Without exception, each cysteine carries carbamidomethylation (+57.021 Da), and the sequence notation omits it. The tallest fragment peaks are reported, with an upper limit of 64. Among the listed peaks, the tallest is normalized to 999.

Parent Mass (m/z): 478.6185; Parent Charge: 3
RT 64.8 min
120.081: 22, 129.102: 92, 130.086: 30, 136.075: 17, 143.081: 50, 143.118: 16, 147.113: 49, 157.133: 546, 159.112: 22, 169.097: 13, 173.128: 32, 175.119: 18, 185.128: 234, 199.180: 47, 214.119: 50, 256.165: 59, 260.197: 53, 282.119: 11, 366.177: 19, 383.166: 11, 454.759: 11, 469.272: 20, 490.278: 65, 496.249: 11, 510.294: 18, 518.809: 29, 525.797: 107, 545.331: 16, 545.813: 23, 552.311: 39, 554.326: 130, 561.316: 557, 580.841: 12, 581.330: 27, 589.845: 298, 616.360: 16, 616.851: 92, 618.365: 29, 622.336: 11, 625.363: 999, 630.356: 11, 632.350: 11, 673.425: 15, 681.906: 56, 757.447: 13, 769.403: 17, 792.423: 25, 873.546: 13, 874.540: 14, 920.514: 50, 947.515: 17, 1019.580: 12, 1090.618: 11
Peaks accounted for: 625.363 is y11²⁺, 157.133 is a2, 589.845 is y10²⁺, 185.128 is b2, 554.326 is y9²⁺, 129.102 is y1-H2O, 616.851 is y11-NH3²⁺, 490.278 is int AVYR, 256.165 is b3, 681.906 is y12²⁺, 920.514 is y7-NH3, 214.119 is int AAA, 143.081 is int AA, 147.113 is y1, 130.086 is y1-NH3, 518.809 is y8²⁺, 581.330 is y10-NH3²⁺, 545.813 is y9-NH3²⁺, 469.272 is y7²⁺, 510.294 is y8-NH3²⁺, 136.075 is immonium Y, 947.515 is b9, 757.447 is y6-NH3, 1019.580 is y8-NH3, 1090.618 is y9-NH3
Best hit: ALAAAVYRMALRK (0.99)
Modifications: none
Elemental formula: C64H112N20O15S
Monoisotopic mass: 1432.8337 Da
Matched intensity: 72%
Backbone bonds with an ion: 8 of 12
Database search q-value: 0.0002
Source protein: E3 ubiquitin-protein ligase (LOC113500132, A0A7E5W7Z3)
Residues: 596-608
Organism: Trichoplusia ni
Measured neutral mass: 1432.834 Da

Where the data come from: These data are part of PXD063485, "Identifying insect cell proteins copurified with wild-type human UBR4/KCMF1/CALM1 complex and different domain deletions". Derived from Trichoplusia ni. Experimental condition: strain: High Five cells; material: purified recombinant human UBR4/KCMF1/CALM1 complex with copurified insect proteins; extract: HisTrap affinity and size-exclusion purification. The protease used was trypsin. The peptide ions were fragmented by HCD; the mass spectrometer was Orbitrap Exploris 480.